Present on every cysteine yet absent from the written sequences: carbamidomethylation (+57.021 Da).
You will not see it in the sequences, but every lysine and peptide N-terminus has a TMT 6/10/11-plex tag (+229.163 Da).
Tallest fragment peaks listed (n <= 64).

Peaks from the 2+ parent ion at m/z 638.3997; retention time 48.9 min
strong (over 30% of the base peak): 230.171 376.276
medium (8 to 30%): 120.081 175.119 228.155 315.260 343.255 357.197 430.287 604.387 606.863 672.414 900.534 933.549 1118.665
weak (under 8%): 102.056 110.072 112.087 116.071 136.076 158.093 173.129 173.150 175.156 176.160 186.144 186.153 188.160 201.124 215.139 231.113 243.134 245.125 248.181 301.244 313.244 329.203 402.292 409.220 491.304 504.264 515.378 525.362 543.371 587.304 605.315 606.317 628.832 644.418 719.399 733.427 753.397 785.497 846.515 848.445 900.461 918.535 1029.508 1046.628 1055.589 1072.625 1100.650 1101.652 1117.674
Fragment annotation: 376.276 = y1 | 491.304 = y2 | 604.387 = y3 | 733.427 = y4 | 846.515 = y5 | 933.549 = y6 | 343.255 = b1 | 430.287 = b2 | 543.371 = b3 | 672.414 = b4 | 785.497 = b5 | 900.534 = b6 | 525.362 = b3-18 | 315.260 = a1 | 402.292 = a2 | 515.378 = a3 | 644.418 = a4 | 102.056 = immonium E | 230.171 = cleaved tag
Hits:
1) ISLELDK, near certain
Formula: C52[13C]8H104N10[15N]2O17 | Monoisotopic mass: 1274.7851 Da | Error: -0.2 ppm | Explained intensity: 57% | Cleavages seen: 6 of 6 | Observed mass: 1274.785 Da | Residues whose order the peaks leave open: none

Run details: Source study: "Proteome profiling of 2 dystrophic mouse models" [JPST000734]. Species sampled: Mus musculus. The sample: strain: C57BL/6 background; material: tibialis anterior muscle; health: mixed: healthy and Duchenne muscular dystrophy models; time: 16 weeks of age; multiplexed genotypes: wild type, mdx, mdx52 (3 mice each); fraction: IEF fraction 45. Cleavage enzyme: trypsin. Acquired on Q Exactive with HCD.